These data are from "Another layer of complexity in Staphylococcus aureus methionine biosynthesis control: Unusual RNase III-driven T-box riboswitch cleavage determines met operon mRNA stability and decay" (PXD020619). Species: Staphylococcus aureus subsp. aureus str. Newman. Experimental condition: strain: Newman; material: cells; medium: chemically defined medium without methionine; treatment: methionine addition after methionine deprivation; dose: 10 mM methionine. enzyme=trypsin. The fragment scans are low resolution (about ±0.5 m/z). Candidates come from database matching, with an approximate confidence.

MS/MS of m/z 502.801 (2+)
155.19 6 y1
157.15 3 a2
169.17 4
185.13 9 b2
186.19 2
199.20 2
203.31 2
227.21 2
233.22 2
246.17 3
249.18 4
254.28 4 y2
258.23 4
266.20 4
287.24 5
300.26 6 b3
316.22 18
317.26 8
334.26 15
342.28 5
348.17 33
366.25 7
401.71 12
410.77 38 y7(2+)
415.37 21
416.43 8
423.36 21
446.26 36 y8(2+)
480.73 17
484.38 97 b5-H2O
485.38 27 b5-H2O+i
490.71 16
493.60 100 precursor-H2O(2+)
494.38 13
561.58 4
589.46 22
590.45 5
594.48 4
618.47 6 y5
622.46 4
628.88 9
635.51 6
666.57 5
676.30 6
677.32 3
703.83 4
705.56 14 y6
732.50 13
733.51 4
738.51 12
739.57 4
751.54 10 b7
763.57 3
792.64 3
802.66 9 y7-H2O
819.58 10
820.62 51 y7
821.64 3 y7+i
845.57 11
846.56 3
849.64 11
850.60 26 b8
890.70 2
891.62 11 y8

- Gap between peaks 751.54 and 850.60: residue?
  Spacing 99.06 -> valine (V), residue mass 99.07.

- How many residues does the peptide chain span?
  9 residues long.

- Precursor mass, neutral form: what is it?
  1003.587 Da [(m/z − 1.00728) × 2].

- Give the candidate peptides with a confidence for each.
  {"LADSDK[Label:13C(6)15N(2)]IVK[Label:13C(6)15N(2)]": "99%"}

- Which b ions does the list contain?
  b2, b3, b7 and b8.

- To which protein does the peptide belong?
  Uncharacterized protein (NWMN_2283, A0A0H3KA78), residues 83 to 91.

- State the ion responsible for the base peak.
  The ion precursor-H2O(2+) accounts for m/z 493.60: the whole peptide after loss of water.